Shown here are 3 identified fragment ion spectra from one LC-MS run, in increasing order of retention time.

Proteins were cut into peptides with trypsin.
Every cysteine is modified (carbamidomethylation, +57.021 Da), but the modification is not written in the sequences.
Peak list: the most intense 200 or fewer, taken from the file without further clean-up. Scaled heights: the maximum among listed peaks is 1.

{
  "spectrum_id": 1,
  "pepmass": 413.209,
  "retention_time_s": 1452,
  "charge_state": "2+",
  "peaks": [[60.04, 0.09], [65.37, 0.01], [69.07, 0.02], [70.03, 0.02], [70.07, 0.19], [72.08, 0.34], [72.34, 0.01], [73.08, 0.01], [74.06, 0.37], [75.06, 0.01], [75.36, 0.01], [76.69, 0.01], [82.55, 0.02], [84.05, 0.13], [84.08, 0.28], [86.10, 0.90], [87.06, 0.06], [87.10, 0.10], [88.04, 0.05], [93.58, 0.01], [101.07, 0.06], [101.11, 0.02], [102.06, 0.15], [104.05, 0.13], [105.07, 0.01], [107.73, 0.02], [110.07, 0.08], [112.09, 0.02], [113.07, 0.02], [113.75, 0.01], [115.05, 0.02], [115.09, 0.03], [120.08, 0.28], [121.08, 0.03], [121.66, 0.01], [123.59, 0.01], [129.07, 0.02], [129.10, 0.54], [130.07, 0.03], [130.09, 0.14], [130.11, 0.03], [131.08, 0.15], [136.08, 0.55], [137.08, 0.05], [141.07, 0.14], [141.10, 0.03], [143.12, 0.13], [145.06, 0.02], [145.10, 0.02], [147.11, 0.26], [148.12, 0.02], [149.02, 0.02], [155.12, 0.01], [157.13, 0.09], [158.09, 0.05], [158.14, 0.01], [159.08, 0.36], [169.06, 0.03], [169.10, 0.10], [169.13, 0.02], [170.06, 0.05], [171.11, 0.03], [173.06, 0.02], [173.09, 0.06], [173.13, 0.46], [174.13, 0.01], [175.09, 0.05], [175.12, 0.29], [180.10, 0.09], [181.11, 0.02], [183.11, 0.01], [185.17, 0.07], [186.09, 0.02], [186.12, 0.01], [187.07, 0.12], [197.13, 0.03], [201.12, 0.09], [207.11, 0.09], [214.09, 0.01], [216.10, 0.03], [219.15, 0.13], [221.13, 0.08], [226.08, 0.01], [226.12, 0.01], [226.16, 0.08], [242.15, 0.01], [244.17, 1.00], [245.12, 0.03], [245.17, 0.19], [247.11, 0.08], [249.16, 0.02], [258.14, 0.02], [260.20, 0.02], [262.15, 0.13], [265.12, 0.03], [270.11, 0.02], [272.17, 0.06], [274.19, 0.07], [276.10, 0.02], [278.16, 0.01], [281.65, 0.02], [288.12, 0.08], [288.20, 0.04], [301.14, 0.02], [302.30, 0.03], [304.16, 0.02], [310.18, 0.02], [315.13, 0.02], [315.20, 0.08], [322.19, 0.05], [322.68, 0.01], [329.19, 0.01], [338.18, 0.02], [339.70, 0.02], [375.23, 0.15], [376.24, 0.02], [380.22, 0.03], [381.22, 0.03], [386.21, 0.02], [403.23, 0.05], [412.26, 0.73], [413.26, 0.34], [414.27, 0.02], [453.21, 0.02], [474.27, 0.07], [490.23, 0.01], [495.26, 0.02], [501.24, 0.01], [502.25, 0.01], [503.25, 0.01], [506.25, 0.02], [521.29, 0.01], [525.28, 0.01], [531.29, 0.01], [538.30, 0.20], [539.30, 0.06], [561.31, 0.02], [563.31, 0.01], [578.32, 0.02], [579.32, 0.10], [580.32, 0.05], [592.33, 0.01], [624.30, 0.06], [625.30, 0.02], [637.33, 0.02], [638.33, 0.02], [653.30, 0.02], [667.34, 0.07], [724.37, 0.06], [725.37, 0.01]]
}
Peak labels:
- y1 +R, 175.12
- y2 +S, 262.15
- y3 +L, 375.23
- y4 +Y, 538.30
- y5 +E, 667.34
- y6 +G, 724.37
- b2 +TG, 159.08
- b3 +E, 288.12
- y1-17, 158.09
- y2-17, 245.12
- b2-18, 141.07
- b3-18, 270.11
- a1, 74.06
- a2, 131.08
- immonium S, 60.04
- immonium E-18, 84.05
- immonium L/I, 86.10
- immonium E, 102.06
- immonium R-17, 112.09
- immonium Y, 136.08
- a1 iso1, 75.06
- immonium L/I iso1, 87.10
- immonium Y iso1, 137.08
- y3 iso1, 376.24
- y4 iso1, 539.30
- y6 iso1, 725.37
Interpretation: TGEYLSR
Assignment confidence: confident, 99%
Calculated mass: 824.4028 Da; Order not fixed by the main ion series: none

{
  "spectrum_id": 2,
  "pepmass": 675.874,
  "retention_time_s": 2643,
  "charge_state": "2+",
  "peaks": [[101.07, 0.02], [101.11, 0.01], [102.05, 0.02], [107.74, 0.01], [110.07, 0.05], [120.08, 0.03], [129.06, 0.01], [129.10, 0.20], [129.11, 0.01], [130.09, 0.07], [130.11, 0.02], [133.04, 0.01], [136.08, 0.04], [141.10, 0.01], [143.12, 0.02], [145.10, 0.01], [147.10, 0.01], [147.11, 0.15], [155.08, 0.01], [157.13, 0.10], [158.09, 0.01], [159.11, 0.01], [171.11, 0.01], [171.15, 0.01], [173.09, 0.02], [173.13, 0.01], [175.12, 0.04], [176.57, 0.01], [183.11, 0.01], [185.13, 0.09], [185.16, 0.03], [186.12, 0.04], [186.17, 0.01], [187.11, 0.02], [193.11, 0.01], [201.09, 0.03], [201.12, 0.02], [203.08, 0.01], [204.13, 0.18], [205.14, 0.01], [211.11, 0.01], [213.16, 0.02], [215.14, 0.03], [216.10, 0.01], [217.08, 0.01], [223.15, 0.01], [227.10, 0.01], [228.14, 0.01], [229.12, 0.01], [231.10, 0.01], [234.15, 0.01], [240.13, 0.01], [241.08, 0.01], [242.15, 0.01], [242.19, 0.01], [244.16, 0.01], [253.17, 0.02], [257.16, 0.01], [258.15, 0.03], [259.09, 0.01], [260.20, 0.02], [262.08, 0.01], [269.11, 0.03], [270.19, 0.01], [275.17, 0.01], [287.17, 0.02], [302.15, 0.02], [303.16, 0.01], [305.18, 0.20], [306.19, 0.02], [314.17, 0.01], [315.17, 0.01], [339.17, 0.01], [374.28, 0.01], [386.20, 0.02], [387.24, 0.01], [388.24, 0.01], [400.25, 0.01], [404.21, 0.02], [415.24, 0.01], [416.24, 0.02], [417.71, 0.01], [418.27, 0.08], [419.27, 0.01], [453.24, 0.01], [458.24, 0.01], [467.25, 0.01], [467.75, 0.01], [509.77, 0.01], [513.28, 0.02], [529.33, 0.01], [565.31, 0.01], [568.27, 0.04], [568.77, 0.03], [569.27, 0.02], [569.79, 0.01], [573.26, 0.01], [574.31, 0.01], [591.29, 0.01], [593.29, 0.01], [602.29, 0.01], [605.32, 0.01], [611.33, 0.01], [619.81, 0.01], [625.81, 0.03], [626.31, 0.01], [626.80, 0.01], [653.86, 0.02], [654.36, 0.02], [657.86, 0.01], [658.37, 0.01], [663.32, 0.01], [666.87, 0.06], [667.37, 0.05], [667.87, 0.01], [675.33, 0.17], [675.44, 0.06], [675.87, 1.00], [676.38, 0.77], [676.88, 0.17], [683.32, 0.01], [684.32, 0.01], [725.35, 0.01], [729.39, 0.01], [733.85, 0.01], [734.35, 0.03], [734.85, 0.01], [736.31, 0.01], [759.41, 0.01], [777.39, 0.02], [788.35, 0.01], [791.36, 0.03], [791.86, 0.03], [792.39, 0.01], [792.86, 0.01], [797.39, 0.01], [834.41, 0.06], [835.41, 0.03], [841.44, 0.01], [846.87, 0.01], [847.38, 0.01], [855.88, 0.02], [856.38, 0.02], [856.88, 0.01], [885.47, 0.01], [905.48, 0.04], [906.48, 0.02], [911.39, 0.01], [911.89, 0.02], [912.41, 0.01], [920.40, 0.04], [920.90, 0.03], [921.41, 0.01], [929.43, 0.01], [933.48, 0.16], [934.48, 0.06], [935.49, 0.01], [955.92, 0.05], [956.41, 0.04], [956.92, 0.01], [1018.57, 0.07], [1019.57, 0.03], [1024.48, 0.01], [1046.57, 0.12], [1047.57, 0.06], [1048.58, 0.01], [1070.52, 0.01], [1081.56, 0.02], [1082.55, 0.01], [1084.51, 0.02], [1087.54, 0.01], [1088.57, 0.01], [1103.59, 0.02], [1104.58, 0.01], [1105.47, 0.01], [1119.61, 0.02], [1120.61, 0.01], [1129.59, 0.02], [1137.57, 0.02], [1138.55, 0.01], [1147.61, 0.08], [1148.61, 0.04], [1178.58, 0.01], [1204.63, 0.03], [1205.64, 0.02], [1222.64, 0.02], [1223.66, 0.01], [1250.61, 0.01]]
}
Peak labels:
- y1 +K, 147.11
- y2 +G, 204.13
- y3 +T, 305.18
- y4 +L, 418.27
- y10, 1081.56
- b2 +IR, 270.19
- b4 +NE, 513.28
- b6 +YT, 777.39
- b7 +G, 834.41
- b7^2, 417.71
- b8 +V, 933.48
- b8^2, 467.25
- b9 +L, 1046.57
- b10 +T, 1147.61
- b10^2, 574.31
- b11 +G, 1204.63
- y1-18, 129.10
- y1-17, 130.09
- y2-18, 186.12
- y2-17, 187.11
- y3-18, 287.17
- y4-18, 400.25
- y7-17, 658.37
- b2-17, 253.17
- b8-18^2, 458.24
- b10-18, 1129.59
- b10-18^2, 565.31
- a8, 905.48
- a9, 1018.57
- a10, 1119.61
- precursor-18^2, 666.87
- precursor^2, 675.87
- VL-28 internal, 185.16
- VL internal, 213.16
- LT internal, 215.14
- TGV-18 internal, 240.13
- TGV internal, 258.15
- immonium K, 101.11
- immonium E, 102.05
- immonium R, 129.11
- immonium Y, 136.08
- y1-18 iso1, 130.11
- VL-28 internal iso1, 186.17
- y2 iso1, 205.14
- y3 iso1, 306.19
- y4 iso1, 419.27
- b8^2 iso1, 467.75
- precursor-18^2 iso1, 667.37
- precursor-18^2 iso2, 667.87
- precursor^2 iso1, 676.38
- precursor^2 iso2, 676.88
- b7 iso1, 835.41
- a8 iso1, 906.48
- b8 iso1, 934.48
- b8 iso2, 935.49
- a9 iso1, 1019.57
- b9 iso1, 1047.57
- y10 iso1, 1082.55
- a10 iso1, 1120.61
- b10 iso1, 1148.61
- b11 iso1, 1205.64
Interpretation: IRNEYTGVLTGK
Assignment confidence: confident, 99%
Calculated mass: 1349.7303 Da; Order not fixed by the main ion series: I1-R2, N3-E4, Y5-T6

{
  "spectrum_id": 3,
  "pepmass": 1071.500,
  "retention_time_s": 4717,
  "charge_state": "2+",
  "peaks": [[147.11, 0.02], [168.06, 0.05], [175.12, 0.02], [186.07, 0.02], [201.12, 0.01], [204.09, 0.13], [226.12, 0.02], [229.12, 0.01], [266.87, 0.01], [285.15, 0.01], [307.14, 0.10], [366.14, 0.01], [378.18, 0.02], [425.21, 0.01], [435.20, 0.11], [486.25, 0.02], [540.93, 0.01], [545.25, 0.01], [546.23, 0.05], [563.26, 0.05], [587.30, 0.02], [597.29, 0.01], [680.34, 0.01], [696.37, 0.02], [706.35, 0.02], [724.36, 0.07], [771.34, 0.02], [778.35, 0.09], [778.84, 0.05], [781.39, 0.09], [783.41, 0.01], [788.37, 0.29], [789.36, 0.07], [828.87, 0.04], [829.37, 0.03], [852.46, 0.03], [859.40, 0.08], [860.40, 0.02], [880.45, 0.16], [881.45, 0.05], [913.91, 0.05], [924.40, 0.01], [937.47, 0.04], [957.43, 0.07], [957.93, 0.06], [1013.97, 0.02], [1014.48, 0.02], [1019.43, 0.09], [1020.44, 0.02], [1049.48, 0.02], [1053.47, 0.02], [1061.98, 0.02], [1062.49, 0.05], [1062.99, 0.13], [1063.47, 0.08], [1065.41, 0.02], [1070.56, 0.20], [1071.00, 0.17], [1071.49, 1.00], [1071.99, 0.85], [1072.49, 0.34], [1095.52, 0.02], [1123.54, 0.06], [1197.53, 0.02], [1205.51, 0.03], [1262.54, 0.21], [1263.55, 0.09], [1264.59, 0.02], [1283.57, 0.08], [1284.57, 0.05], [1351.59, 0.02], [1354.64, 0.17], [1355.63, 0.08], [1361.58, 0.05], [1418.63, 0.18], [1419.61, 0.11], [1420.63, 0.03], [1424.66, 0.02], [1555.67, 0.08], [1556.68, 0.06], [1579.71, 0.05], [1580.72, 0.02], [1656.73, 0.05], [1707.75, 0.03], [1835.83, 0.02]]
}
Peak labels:
- y1 +K, 147.11
- y2 +C, 307.14
- y3 +A, 378.18
- y4 +G, 435.20
- y5 +Q, 563.26
- y7 +PQ, 788.37
- y8 +A, 859.40
- y9 +C, 1019.43
- y10 +W, 1205.51
- y11 +G, 1262.54
- y12 +V, 1361.58
- y13 +G, 1418.63
- y14 +H, 1555.67
- y14^2, 778.35
- y15 +T, 1656.73
- y15^2, 828.87
- y17^2 +GL, 913.91
- y18^2 +S, 957.43
- y19^2 +I, 1013.97
- b2 +DI, 229.12
- b5 +SGL, 486.25
- b6 +T, 587.30
- b7 +H, 724.36
- b8 +G, 781.39
- b9 +V, 880.45
- b10 +G, 937.47
- b11 +W, 1123.54
- b12 +C, 1283.57
- b13 +A, 1354.64
- b15 +PQ, 1579.71
- b16 +Q, 1707.75
- b18 +GA, 1835.83
- y5-17, 546.23
- y7-17, 771.34
- b7-18, 706.35
- a2, 201.12
- a9, 852.46
- precursor-18^2, 1062.49
- precursor-17^2, 1062.99
- precursor^2, 1071.49
- PQ internal, 226.12
- APQQ internal, 425.21
- y14^2 iso1, 778.84
- y15^2 iso1, 829.37
- b9 iso1, 881.45
- y18^2 iso1, 957.93
- y19^2 iso1, 1014.48
- y9 iso1, 1020.44
- precursor^2 iso1, 1071.99
- precursor^2 iso2, 1072.49
- b12 iso1, 1284.57
- b13 iso1, 1355.63
- y14 iso1, 1556.68
- b15 iso1, 1580.72
Interpretation: DISGLTHGVGWCAPQQGACK
Assignment confidence: confident, 99%
Calculated mass: 2140.9782 Da; Order not fixed by the main ion series: G4-L5, P14-Q15